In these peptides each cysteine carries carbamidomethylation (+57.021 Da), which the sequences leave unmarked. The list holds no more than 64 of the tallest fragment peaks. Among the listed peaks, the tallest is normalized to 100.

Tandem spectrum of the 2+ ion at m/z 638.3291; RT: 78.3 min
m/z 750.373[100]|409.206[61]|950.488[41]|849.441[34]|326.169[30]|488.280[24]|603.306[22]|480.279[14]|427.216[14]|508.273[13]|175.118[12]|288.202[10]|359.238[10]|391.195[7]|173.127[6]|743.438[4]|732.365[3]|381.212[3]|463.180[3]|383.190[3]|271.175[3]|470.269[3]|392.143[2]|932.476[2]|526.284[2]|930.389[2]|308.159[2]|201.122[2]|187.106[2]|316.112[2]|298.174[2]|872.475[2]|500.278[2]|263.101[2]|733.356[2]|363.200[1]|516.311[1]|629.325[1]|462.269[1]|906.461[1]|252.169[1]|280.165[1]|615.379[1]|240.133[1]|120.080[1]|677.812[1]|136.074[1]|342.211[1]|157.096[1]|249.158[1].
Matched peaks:
y1 175.12
y2 288.20
y6 750.37
y7 849.44
y8 950.49
b3 326.17
b4 427.22
b5 526.28
y2-NH3 271.18
y6-H2O 732.37
y6-NH3 733.36
y8-H2O 932.48
b3-H2O 308.16
b4-H2O 409.21
b5-H2O 508.27
a3 298.17
parent-H2O++ 629.33
int. VT-CO 173.13
int. VT 201.12
int. LSDM[Oxidation] 463.18
Ranking: {"[Formyl]-TPVTVLSDM[Oxidation]LR": "90%"}
Modified residues: formylation on the N-terminus and oxidation on M9
Elemental formula: C54H94N14O19S
Calculated monoisotopic mass: 1274.6540 Da
Mass error: -8.1 ppm
Matched intensity: 74%
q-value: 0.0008
Observed mass: 1274.644 Da

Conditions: The protease used was trypsin. Instrument = Orbitrap Fusion Lumos; fragmentation = HCD.